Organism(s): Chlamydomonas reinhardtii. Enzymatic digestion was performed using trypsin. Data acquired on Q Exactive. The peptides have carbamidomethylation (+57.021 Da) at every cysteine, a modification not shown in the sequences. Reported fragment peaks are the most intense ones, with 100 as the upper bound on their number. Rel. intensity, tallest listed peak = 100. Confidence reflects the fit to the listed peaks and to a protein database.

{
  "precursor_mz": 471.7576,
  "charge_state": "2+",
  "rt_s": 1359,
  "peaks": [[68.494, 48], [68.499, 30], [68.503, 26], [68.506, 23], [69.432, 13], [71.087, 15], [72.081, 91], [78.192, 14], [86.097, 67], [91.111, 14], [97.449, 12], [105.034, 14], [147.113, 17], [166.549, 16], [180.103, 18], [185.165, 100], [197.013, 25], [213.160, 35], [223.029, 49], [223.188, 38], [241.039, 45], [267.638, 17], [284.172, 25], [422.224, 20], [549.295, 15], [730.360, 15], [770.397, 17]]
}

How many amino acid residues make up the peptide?
Number of residues: 8.

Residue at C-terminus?
It is lysine (K).

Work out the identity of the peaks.
185.165 [a2] | 72.081 [V immonium] | 86.097 [L/I immonium] | 213.160 [b2] | 284.172 [y2] | 422.224 [y7^2] | 147.113 [y1] | 730.360 [y6]

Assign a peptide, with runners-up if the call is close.
VLM(ox)EAVHK
Match confidence: good, 95%

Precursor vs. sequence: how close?
The calculated m/z comes out at 471.7575, for an error of +0.2 ppm.

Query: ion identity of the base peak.
The signal at m/z 185.165 is annotated a2: the first 2 residues (VL), charge 1+, minus CO.

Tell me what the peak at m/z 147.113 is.
m/z 147.113 is y1: the last residue (K), charge 1+.